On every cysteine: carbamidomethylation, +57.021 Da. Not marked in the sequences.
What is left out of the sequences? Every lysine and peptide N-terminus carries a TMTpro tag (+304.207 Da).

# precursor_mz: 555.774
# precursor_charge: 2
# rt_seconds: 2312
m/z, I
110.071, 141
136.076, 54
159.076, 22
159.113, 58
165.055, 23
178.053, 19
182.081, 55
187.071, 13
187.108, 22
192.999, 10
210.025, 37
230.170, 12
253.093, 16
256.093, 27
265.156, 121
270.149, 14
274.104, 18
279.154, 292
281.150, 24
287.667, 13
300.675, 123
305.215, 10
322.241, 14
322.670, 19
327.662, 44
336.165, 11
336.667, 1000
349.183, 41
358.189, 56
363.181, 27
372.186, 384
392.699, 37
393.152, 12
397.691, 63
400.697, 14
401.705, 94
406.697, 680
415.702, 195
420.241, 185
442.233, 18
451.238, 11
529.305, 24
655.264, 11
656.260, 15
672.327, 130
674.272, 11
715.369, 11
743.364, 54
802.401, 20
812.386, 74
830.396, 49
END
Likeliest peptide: DHDASVY
ID confidence: fairly confident, 95%
Next best: n/a
Elemental formula: C42[13C]7H72N10[15N]2O17
Backbone bonds with an ion: 5 of 6
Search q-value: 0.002
From protein: Sarcosine dehydrogenase, mitochondrial (Sardh, Q99LB7)
Residues: 313-319
Neutral mass: 1109.533 Da
Order not fixed by the main ion series: H2-D3
Marked peaks:
182.081 y1
281.150 y2
420.241 b1
672.327 b3
743.364 b4
372.186 b4++
830.396 b5
415.702 b5++
363.181 b4-H2O++
812.386 b5-H2O
406.697 b5-H2O++
529.305 a2
715.369 a4
802.401 a5
159.076 internal-AS
159.113 internal-SV-CO
187.071 internal-DA
187.108 internal-SV
253.093 internal-HD
256.093 internal-DAS-H2O
274.104 internal-DAS
110.071 H immonium
136.076 Y immonium
305.215 whole tag

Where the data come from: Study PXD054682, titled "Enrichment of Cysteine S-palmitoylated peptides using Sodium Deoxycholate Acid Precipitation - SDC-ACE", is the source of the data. The study's record names Acyrthosiphon pisum and Mus musculus. Sample details: material: tissue membrane protein fraction (pooled TMT mix of six tissues); tmt channels: kidney, heart, brain, liver, brown adipose tissue, white adipose tissue (2 replicates each), tissue mixture; extract: SDC-ACE enriched de-palmitoylated peptides; method: TMTpro labelling, high pH RP fractionation, Orbitrap Exploris 480, HCD; fraction: high pH fraction 04. The sample was digested using trypsin. Precursor fragmentation: HCD.